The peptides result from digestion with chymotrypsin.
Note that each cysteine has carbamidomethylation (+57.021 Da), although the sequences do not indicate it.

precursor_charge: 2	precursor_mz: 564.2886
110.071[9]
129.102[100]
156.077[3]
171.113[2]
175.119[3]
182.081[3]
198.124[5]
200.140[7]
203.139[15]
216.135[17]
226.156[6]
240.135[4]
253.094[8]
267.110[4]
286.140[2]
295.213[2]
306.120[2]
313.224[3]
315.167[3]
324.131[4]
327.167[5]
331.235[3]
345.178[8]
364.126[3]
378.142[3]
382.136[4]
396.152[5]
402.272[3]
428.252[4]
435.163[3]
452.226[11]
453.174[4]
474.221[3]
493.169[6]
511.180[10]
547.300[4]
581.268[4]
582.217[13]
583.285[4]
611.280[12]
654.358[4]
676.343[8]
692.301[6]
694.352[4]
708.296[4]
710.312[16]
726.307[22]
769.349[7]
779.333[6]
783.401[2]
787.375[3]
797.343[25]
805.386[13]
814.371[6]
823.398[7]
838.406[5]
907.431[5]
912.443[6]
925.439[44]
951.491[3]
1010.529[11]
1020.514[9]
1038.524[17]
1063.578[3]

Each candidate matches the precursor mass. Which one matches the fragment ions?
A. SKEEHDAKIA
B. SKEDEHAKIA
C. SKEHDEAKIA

Answer: A

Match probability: 0.99
Peak identities:
925.439 → b8
797.343 → b7
726.307 → b6
216.135 → b2
1038.524 → b9
203.139 → y2
611.280 → b5
1010.529 → a9
452.226 → internal-HDAK
511.180 → internal-EEHD
110.071 → imm(H)
1020.514 → b9-H2O
345.178 → b3
253.094 → internal-HD
769.349 → a7
200.140 → internal-AK
779.333 → b7-H2O
912.443 → y8
907.431 → b8-H2O
327.167 → b3-H2O
396.152 → internal-EEH
198.124 → b2-H2O
583.285 → a5
654.358 → y6
428.252 → internal-DAKI
382.136 → internal-EHD
708.296 → b6-H2O
324.131 → internal-HDA
453.174 → internal-EHDA
267.110 → internal-EH
331.235 → y3
315.167 → internal-DAK
364.126 → internal-EHD-H2O
378.142 → internal-EEH-H2O
313.224 → y3-H2O
474.221 → b4
402.272 → y4
783.401 → y7